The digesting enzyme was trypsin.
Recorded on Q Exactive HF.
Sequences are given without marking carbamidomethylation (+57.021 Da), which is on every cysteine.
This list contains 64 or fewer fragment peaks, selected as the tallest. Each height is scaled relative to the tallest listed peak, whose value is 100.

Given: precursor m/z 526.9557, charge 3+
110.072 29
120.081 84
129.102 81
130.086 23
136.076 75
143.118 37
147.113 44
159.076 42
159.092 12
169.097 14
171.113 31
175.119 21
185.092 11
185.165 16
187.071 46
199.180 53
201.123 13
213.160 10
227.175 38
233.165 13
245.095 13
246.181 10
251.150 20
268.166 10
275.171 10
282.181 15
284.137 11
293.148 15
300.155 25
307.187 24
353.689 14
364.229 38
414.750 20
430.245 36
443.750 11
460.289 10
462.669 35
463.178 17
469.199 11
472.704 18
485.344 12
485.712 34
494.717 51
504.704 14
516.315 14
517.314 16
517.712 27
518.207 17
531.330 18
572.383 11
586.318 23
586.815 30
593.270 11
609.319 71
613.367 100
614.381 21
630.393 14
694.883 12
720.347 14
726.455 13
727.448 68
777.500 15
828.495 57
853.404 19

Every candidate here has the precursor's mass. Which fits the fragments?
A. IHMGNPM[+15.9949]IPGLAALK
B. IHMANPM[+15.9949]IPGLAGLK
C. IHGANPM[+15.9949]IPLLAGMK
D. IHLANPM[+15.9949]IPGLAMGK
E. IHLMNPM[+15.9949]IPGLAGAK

Option E.

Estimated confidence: confident, 99%
Fragment assignments: 110.072 immonium H, 129.102 y1-18, 130.086 y1-17, 147.113 y1, 201.123 y2-17, 251.150 b2, 268.166 IPG internal, 275.171 y3, 307.187 y7(2+), 353.689 b6(2+), 516.315 y6, 609.319 b5, 613.367 y7, 726.455 y8, 853.404 b7